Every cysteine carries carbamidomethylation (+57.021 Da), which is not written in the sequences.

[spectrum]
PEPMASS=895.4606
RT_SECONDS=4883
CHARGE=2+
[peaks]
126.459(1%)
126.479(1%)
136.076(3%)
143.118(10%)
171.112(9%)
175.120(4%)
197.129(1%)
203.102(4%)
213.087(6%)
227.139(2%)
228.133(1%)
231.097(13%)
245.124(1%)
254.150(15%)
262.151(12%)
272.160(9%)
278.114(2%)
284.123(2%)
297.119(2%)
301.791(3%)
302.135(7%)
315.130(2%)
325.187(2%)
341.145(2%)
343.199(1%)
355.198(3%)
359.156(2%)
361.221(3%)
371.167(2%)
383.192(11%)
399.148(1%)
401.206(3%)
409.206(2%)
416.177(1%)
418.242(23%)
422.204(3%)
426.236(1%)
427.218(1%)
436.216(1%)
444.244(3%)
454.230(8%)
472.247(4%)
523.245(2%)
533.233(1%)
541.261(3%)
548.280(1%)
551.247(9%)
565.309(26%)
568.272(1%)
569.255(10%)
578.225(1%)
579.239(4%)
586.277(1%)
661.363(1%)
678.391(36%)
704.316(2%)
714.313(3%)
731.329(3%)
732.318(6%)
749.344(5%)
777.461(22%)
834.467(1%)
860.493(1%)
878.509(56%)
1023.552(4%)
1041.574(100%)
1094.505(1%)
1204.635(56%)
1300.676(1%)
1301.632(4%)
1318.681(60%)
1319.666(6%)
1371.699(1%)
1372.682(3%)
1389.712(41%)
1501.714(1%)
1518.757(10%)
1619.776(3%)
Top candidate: GLTEANYYTVLFGVSR 99%
Mods: none
Chemical formula: C82H124N20O25
Calculated monoisotopic mass: 1788.9046 Da
Precursor error: +1.1 ppm
Explained intensity: 90%
Bonds covered: 14 of 15
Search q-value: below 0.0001
From protein: Citrate synthase (SMACR_02401, A0A8S8ZFM5)
Residues the ladder does not order: G1-L2
Fragment annotation: 1041.57: y9, 1318.68: y11, 878.51: y8, 1204.64: y10, 1389.71: y12, 678.39: y6, 565.31: y5, 418.24: y4, 777.46: y7, 254.15: b3-H2O, 231.10: internal TE, 262.15: y2, 383.19: b4-H2O, 1518.76: y13, 569.26: b6-NH3, 143.12: a2, 171.11: b2, 272.16: b3, 454.23: b5-H2O, 302.14: internal TEA, 732.32: b7-NH3, 213.09: internal TE-H2O, 749.34: b7, 203.10: internal TE-CO, 175.12: y1, 472.25: b5, 1023.55: y9-H2O, 444.24: a5, 401.21: b4, 1372.68: b12, 361.22: y3, 731.33: b7-H2O, 136.08: Y immonium, 315.13: internal EAN, 284.12: internal TEA-H2O, 297.12: internal EAN-H2O, 278.11: internal NY, 548.28: y5-NH3, 245.12: y2-NH3, 568.27: b6-H2O, 1501.71: y13-NH3, 860.49: y8-H2O, 416.18: internal TEAN, 586.28: b6, 1371.70: y12-H2O, 661.36: y6-NH3, 1094.51: b10-H2O, 1300.68: y11-H2O

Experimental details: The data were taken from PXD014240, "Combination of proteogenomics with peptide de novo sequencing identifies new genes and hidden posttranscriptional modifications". Organism(s): Sordaria macrospora. Sample details: strain: R19027 (wild type); genotype: wild type; genome: PRJNA391581; material: mycelium; time: 7 days; medium: BMM liquid medium; method: trypsin digestion, pH 8. The proteins had been digested by trypsin.